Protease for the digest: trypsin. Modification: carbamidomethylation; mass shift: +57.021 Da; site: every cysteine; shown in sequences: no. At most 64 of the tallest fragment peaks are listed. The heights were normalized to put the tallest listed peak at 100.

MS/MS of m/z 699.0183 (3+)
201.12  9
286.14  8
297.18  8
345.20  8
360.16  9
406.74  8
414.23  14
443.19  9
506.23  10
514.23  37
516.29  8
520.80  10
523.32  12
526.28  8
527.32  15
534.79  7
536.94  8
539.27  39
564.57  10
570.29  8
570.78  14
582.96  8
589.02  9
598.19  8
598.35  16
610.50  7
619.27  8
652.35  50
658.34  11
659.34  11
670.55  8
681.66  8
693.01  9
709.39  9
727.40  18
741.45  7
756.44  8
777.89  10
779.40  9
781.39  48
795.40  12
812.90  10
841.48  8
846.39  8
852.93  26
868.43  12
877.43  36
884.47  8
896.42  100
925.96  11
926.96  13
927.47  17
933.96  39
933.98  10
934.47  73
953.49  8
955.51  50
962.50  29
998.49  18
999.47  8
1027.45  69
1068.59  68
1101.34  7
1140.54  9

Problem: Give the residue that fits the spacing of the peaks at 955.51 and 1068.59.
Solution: Gap of 113.08 observed, consistent with residue mass 113.08 for leucine or isoleucine (L/I).

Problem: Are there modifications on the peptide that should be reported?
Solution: No.

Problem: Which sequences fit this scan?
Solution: VELEAKVDALMDEINFMK
Match probability: 99%

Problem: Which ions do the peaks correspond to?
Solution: a2 at 201.12; internal VDA at 286.14; internal LMD at 360.16; internal AKVD at 414.23; y8²⁺ at 514.23; b10-NH3²⁺ at 526.28; b10²⁺ at 534.79; y4 at 539.27; y9²⁺ at 570.78; y5 at 652.35; parent-H2O³⁺ at 693.01; y6 at 781.39; y14²⁺ at 812.90; y15-H2O²⁺ at 868.43; y15²⁺ at 877.43; b8 at 884.47; y7 at 896.42; y16²⁺ at 933.96; y16²⁺ isotope at 934.47; b9 at 955.51; y17²⁺ at 998.49; y8 at 1027.45; b10 at 1068.59; y9 at 1140.54

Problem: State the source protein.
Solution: Keratin, type II cytoskeletal 5 (KRT5, P13647), residues 287 to 304.

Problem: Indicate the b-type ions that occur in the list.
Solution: b8, b9 and b10.